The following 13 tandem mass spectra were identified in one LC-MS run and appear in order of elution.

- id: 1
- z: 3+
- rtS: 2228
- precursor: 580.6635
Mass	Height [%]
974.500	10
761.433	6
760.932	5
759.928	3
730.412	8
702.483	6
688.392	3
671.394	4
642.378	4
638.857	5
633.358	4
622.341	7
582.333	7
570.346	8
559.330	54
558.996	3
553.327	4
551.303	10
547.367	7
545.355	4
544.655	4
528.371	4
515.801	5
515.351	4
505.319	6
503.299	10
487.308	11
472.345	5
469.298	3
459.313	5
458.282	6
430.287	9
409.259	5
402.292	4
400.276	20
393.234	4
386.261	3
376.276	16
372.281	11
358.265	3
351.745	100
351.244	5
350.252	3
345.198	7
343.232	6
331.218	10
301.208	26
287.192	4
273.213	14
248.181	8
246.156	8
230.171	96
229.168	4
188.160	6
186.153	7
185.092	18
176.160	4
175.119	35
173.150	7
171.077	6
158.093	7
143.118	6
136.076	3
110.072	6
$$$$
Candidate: (+229.16)-AVSM(+15.99)TSTDGLK(+229.16)R (secure)
Ions assigned: 158.093 = y1-NH3 | 175.119 = y1 | 230.171 = whole tag | 273.213 = a1 | 301.208 = b1 | 343.232 = y4-NH3^2+ | 351.745 = y4^2+ | 372.281 = a2 | 400.276 = b2 | 409.259 = y5^2+ | 459.313 = a3 | 469.298 = b3-H2O | 487.308 = b3 | 503.299 = y7^2+ | 515.351 = y2-NH3 | 528.371 = internal GLK(+229.16) | 559.330 = parent-CH4SO^3+ | 570.346 = b4-CH4SO | 671.394 = b5-CH4SO | 702.483 = y4 | 974.500 = b8-CH4SO

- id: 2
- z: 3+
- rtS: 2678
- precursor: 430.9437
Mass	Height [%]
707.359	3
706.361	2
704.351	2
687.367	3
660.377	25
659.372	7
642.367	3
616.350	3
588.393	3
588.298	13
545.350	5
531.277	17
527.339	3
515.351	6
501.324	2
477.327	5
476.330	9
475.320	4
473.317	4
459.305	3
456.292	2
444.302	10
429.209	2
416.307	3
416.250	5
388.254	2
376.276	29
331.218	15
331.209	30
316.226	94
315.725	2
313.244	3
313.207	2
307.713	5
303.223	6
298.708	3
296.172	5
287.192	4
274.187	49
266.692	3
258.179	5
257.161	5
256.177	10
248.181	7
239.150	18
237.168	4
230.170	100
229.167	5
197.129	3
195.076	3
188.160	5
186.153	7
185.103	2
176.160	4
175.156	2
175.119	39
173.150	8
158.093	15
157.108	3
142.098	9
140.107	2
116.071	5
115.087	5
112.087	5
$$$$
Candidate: (+229.16)-TLTDVRK(+229.16) (secure)
Ions assigned: 112.087 = imm. R-NH3 | 230.170 = whole tag | 258.179 = y2-NH3^2+ | 266.692 = y2^2+ | 303.223 = a1 | 307.713 = y3-NH3^2+ | 316.226 = y3^2+ | 331.218 = b1 | 376.276 = y1 | 416.307 = a2 | 444.302 = b2 | 515.351 = y2-NH3 | 527.339 = b3-H2O | 545.350 = b3 | 642.367 = b4-H2O | 660.377 = b4

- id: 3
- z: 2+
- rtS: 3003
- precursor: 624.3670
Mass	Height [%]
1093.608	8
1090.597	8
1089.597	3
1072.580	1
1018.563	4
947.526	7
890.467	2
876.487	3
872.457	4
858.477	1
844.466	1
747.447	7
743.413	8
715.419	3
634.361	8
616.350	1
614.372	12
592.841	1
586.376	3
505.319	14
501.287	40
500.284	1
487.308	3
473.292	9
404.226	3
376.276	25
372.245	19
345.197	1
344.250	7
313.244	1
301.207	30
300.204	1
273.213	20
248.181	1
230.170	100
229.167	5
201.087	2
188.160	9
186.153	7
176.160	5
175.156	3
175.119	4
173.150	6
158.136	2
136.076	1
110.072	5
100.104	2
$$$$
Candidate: (+229.16)-AAEIEEK(+229.16) (secure)
Ions assigned: 201.087 = internal AE | 230.170 = whole tag | 273.213 = a1 | 301.207 = b1 | 344.250 = a2 | 372.245 = b2 | 376.276 = y1 | 473.292 = a3 | 487.308 = y2-H2O | 501.287 = b3 | 505.319 = y2 | 586.376 = a4 | 614.372 = b4 | 616.350 = y3-H2O | 634.361 = y3 | 715.419 = a5 | 743.413 = b5 | 747.447 = y4 | 844.466 = a6 | 858.477 = y5-H2O | 872.457 = b6 | 876.487 = y5 | 947.526 = y6

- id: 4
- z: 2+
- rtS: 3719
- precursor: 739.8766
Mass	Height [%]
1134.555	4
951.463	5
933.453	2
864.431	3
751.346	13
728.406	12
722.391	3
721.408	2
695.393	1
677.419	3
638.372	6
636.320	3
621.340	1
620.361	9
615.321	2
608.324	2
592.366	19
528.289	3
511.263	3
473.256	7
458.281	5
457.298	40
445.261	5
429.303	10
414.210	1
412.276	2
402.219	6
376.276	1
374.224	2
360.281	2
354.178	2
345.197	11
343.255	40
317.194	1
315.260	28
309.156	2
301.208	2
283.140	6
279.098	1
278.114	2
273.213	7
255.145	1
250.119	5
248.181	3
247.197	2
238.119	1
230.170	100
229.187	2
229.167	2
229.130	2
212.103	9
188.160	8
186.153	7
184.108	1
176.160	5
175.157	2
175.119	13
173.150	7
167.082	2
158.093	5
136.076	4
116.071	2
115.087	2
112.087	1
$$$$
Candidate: (+229.16)-DGAYDLSPNAAR (secure)
Ions assigned: 112.087 = imm. R-NH3 | 136.076 = imm. Y | 158.093 = y1-NH3 | 175.119 = y1 | 229.130 = y2-NH3 | 230.170 = whole tag | 283.140 = internal PNA | 317.194 = y3 | 345.197 = b1 | 354.178 = internal PNAA | 374.224 = a2 | 402.219 = b2 | 414.210 = y4-NH3 | 445.261 = a3 | 473.256 = b3 | 511.263 = y5-NH3 | 528.289 = y5 | 608.324 = a4 | 615.321 = y6 | 636.320 = b4 | 728.406 = y7 | 751.346 = b5 | 864.431 = b6 | 933.453 = b7-H2O | 951.463 = b7 | 1134.555 = y11

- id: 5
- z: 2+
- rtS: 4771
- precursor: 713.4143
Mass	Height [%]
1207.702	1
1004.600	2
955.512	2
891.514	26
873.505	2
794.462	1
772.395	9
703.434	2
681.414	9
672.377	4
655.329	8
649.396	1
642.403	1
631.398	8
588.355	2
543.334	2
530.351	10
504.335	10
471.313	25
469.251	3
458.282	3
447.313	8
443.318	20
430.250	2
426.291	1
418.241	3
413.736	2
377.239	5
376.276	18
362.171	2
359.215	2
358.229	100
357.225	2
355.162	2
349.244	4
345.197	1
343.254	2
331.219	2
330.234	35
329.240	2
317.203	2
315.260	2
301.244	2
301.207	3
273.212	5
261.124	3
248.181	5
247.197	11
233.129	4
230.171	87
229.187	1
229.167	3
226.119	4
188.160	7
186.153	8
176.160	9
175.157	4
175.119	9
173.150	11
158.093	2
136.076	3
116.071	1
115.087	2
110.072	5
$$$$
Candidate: (+229.16)-QIPYTM(+15.99)AK(+229.16) (probable)
Ions assigned: 136.076 = imm. Y | 230.171 = whole tag | 330.234 = a1 | 358.229 = b1 | 362.171 = internal PYT | 376.276 = y1 | 443.318 = a2 | 447.313 = y2 | 469.251 = y6-H2O^2+ | 471.313 = b2 | 530.351 = y3-CH4SO | 631.398 = y4-CH4SO | 681.414 = parent-CH4SO^2+ | 794.462 = y5-CH4SO | 891.514 = y6-CH4SO | 955.512 = y6 | 1004.600 = y7-CH4SO

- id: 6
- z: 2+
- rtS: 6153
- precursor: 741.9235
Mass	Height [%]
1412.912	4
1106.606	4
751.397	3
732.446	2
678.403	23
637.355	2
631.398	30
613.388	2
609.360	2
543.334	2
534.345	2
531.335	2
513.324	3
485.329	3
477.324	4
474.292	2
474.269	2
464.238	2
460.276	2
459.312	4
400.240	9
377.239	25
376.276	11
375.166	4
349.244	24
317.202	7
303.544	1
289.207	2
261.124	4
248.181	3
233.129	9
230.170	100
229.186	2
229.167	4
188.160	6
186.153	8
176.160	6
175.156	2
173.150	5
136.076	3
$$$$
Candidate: (+229.16)-FPYNTPGTK(+229.16) (secure)
Ions assigned: 136.076 = imm. Y | 230.170 = whole tag | 349.244 = a1 | 375.166 = internal PYN | 376.276 = y1 | 377.239 = b1 | 459.312 = y2-H2O | 474.292 = b2 | 477.324 = y2 | 534.345 = y3 | 609.360 = a3 | 613.388 = y4-H2O | 631.398 = y4 | 637.355 = b3 | 732.446 = y5 | 751.397 = b4 | 1106.606 = y8

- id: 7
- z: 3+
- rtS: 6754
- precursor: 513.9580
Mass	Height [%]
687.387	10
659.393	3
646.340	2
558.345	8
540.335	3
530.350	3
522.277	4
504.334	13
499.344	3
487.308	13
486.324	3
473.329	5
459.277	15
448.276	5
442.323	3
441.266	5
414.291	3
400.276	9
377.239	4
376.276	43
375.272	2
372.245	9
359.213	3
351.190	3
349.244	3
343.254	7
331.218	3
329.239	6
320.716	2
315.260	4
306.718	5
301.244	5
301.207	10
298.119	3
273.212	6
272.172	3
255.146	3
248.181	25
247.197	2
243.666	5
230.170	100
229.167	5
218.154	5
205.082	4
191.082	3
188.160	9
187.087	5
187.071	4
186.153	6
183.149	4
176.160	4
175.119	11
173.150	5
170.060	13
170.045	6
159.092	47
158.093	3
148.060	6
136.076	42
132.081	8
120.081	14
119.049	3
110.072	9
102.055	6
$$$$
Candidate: (+229.16)-AASVEYWQK(+229.16) (secure)
Ions assigned: 102.055 = imm. E | 136.076 = imm. Y | 159.092 = imm. W | 230.170 = whole tag | 273.212 = a1 | 301.207 = b1 | 372.245 = b2 | 376.276 = y1 | 441.266 = b3-H2O | 459.277 = b3 | 486.324 = y2-H2O | 487.308 = y2-NH3 | 504.334 = y2 | 530.350 = a4 | 540.335 = b4-H2O | 558.345 = b4 | 659.393 = a5 | 687.387 = b5

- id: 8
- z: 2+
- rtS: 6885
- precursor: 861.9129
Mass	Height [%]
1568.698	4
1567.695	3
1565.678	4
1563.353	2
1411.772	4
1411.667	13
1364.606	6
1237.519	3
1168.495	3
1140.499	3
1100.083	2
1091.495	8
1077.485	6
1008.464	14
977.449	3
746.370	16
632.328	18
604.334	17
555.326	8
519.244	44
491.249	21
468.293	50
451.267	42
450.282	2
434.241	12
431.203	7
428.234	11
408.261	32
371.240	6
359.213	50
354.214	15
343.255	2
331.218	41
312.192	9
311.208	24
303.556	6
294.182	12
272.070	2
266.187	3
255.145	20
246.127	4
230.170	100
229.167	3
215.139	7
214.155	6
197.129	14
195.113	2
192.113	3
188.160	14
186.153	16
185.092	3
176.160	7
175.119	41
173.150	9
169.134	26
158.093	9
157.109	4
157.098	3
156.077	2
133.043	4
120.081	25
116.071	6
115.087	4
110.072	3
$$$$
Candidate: (+229.16)-EC(+57.02)LNDFC(+57.02)SPPVR (secure)
Ions assigned: 120.081 = imm. F | 133.043 = imm. C(cam) | 157.098 = internal SP-CO | 157.109 = y1-H2O | 158.093 = y1-NH3 | 169.134 = internal PV-CO | 175.119 = y1 | 185.092 = internal SP | 195.113 = internal PP | 197.129 = internal PV | 230.170 = whole tag | 294.182 = internal PPV | 331.218 = a1 | 354.214 = y3-NH3 | 359.213 = b1 | 371.240 = y3 | 450.282 = y4-H2O | 451.267 = y4-NH3 | 468.293 = y4 | 491.249 = a2 | 519.244 = b2 | 555.326 = y5 | 604.334 = a3 | 632.328 = b3 | 746.370 = b4 | 977.449 = y8 | 1008.464 = b6 | 1091.495 = y9 | 1140.499 = a7 | 1168.495 = b7 | 1237.519 = b8-H2O | 1364.606 = y11

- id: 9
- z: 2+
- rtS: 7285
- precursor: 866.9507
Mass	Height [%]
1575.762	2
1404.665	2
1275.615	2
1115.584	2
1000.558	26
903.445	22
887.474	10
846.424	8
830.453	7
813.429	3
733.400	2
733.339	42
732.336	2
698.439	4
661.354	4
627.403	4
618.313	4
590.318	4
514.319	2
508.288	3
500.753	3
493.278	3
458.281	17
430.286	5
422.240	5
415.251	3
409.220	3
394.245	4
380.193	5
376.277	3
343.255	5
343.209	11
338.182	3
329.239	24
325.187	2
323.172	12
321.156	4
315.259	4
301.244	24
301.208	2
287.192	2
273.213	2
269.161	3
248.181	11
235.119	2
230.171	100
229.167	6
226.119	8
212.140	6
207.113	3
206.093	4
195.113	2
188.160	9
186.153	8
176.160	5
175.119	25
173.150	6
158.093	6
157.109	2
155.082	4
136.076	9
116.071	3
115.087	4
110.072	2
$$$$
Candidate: (+229.16)-VEC(+57.02)DIGPPQVAYR (secure)
Ions assigned: 136.076 = imm. Y | 155.082 = internal GP | 157.109 = y1-H2O | 158.093 = y1-NH3 | 175.119 = y1 | 195.113 = internal PP | 226.119 = internal PQ | 230.171 = whole tag | 301.244 = a1 | 321.156 = y2-NH3 | 323.172 = internal PPQ | 325.187 = internal PQV | 329.239 = b1 | 338.182 = y2 | 380.193 = internal GPPQ | 409.220 = y3 | 422.240 = internal PPQV | 430.286 = a2 | 458.281 = b2 | 493.278 = internal PPQVA | 508.288 = y4 | 590.318 = a3 | 618.313 = b3 | 733.339 = b4 | 733.400 = y6 | 813.429 = y7-NH3 | 830.453 = y7 | 846.424 = b5 | 887.474 = y8 | 903.445 = b6 | 1000.558 = y9 | 1115.584 = y10 | 1275.615 = y11 | 1404.665 = y12

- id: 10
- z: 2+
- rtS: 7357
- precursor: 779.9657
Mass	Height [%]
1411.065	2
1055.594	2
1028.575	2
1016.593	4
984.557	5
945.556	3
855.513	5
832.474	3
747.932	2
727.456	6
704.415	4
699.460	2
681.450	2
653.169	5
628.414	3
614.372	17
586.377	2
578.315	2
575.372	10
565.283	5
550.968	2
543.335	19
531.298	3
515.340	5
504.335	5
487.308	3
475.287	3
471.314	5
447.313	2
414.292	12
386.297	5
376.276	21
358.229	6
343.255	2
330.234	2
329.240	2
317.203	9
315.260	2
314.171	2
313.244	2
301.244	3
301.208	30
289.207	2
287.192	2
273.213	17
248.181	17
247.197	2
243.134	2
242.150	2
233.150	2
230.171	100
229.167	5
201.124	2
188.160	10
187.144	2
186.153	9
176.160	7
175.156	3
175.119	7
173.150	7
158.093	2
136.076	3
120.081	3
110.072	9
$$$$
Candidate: (+229.16)-ALEALQEAQK(+229.16) (secure)
Ions assigned: 230.171 = whole tag | 273.213 = a1 | 301.208 = b1 | 314.171 = internal LEA | 376.276 = y1 | 386.297 = a2 | 414.292 = b2 | 487.308 = y2-NH3 | 504.335 = y2 | 515.340 = a3 | 543.335 = b3 | 575.372 = y3 | 586.377 = a4 | 614.372 = b4 | 699.460 = a5 | 704.415 = y4 | 727.456 = b5 | 832.474 = y5 | 855.513 = b6 | 945.556 = y6 | 984.557 = b7 | 1016.593 = y7 | 1055.594 = b8

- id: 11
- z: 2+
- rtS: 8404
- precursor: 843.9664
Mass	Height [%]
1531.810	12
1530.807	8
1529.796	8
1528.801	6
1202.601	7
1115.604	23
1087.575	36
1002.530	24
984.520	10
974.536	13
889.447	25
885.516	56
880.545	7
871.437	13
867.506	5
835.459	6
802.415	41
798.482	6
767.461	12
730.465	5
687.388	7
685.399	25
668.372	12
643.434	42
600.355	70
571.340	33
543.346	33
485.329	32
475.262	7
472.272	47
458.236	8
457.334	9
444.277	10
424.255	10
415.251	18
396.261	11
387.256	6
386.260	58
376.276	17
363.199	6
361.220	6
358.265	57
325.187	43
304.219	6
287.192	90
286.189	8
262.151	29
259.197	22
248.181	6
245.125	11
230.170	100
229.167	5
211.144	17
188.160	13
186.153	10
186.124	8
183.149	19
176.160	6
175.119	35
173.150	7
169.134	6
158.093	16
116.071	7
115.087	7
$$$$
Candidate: (+229.16)-GVVDSDSLPLNVSR (secure)
Ions assigned: 158.093 = y1-NH3 | 175.119 = y1 | 183.149 = internal LP-CO | 211.144 = internal LP | 230.170 = whole tag | 245.125 = y2-NH3 | 259.197 = a1 | 262.151 = y2 | 287.192 = b1 | 325.187 = internal PLN | 358.265 = a2 | 361.220 = y3 | 386.260 = b2 | 424.255 = internal PLNV | 457.334 = a3 | 458.236 = y4-NH3 | 475.262 = y4 | 485.329 = b3 | 600.355 = b4 | 668.372 = y6-NH3 | 685.399 = y6 | 687.388 = b5 | 798.482 = y7 | 802.415 = b6 | 835.459 = parent-NH3^2+ | 867.506 = y8-H2O | 871.437 = b7-H2O | 885.516 = y8 | 889.447 = b7 | 974.536 = a8 | 984.520 = b8-H2O | 1002.530 = b8 | 1087.575 = y10 | 1202.601 = y11

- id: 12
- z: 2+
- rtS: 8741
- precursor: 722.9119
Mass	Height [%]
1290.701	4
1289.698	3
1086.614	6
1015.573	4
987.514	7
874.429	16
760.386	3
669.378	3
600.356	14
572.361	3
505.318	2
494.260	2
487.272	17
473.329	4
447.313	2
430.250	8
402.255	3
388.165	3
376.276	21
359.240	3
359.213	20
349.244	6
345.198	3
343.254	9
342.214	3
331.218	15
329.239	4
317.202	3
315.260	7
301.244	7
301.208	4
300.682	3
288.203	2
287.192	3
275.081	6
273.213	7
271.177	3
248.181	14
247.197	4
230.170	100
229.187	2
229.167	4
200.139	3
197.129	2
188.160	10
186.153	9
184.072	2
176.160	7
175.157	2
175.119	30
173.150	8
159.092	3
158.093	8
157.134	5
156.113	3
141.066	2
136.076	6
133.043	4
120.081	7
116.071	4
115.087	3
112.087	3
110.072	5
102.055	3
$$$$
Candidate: (+229.16)-EAGIC(+57.02)NIVALR (secure)
Ions assigned: 102.055 = imm. E | 112.087 = imm. R-NH3 | 133.043 = imm. C(cam) | 158.093 = y1-NH3 | 175.119 = y1 | 230.170 = whole tag | 271.177 = y2-NH3 | 288.203 = y2 | 331.218 = a1 | 342.214 = y3-NH3 | 359.213 = b1 | 359.240 = y3 | 388.165 = internal IC(+57.02)N | 402.255 = a2 | 430.250 = b2 | 487.272 = b3 | 572.361 = a4 | 600.356 = b4 | 760.386 = b5 | 874.429 = b6 | 987.514 = b7 | 1015.573 = y9 | 1086.614 = y10

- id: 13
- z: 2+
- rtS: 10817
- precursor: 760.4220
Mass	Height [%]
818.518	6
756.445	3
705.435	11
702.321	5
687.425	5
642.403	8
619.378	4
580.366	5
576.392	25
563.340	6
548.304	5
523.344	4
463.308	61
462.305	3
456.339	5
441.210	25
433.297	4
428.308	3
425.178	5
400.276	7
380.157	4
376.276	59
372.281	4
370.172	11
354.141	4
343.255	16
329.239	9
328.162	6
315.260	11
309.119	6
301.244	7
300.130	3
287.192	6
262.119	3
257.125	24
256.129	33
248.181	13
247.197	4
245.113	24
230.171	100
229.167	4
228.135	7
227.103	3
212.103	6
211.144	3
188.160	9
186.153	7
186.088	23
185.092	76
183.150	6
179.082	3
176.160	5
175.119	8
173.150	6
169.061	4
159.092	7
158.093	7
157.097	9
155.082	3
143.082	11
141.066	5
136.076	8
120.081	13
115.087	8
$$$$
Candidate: (+42.01)-AAANANFLEISK(+229.16) (secure)
Ions assigned: 115.087 = internal AA-CO | 120.081 = imm. F | 143.082 = internal AA | 157.097 = a2 | 158.093 = internal AN-CO | 185.092 = b2 | 186.088 = internal AN | 228.135 = a3 | 230.171 = whole tag | 256.129 = b3 | 257.125 = internal AAN | 262.119 = internal NF | 300.130 = internal NAN | 328.162 = internal AANA | 370.172 = b4 | 376.276 = y1 | 441.210 = b5 | 463.308 = y2 | 576.392 = y3 | 687.425 = y4-H2O | 702.321 = b7 | 705.435 = y4 | 818.518 = y5

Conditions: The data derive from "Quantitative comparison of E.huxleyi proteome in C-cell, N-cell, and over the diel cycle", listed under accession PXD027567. The sample is from Emiliania huxleyi. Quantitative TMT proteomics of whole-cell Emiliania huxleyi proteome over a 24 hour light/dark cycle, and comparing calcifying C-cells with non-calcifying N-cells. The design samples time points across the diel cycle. For digestion, trypsin was used. Instrument used: Q Exactive HF. Fragmentation used: HCD.